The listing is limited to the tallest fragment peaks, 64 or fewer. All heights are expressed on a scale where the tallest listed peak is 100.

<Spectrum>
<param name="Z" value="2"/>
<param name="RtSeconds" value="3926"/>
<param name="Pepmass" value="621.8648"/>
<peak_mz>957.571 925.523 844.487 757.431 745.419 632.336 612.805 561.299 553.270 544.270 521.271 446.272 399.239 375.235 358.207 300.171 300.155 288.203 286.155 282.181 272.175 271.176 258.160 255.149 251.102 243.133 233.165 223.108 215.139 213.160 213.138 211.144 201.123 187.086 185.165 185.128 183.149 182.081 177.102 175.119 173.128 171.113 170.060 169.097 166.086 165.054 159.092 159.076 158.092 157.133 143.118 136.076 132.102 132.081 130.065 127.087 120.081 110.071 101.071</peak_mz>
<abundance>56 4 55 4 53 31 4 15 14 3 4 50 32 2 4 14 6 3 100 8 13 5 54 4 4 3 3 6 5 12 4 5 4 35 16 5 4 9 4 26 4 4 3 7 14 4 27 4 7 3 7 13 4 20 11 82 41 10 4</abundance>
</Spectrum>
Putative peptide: VWLVLADASLR
Estimated confidence: 99%
Also possible: none
Formula: C58H95N15O15
Calculated monoisotopic mass: 1241.7132 Da
Cleavages seen: 9 of 10
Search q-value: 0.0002
Precursor neutral mass: 1241.715 Da
Ions assigned:
- 157.133: int(LA-CO)
- 158.092: y(1)-NH3
- 159.076: int(AS)
- 159.092: Imm-W
- 173.128: int(SL-CO)
- 175.119: y(1)
- 185.128: int(LA)
- 185.165: int(LV-CO)
- 201.123: int(SL)
- 213.160: int(LV)
- 258.160: a(2)
- 271.176: y(2)-NH3
- 272.175: int(WL-CO)
- 286.155: b(2)
- 288.203: y(2)
- 300.155: int(LAD)
- 300.171: int(WL)
- 358.207: y(3)-NH3
- 375.235: y(3)
- 399.239: b(3)
- 446.272: y(4)
- 544.270: y(5)-NH3
- 561.299: y(5)
- 632.336: y(6)
- 745.419: y(7)
- 844.487: y(8)
- 957.571: y(9)

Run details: The sample was sourced from Synechococcus elongatus PCC 7942 = FACHB-805. Protease used: trypsin. The peptides were measured on Q Exactive.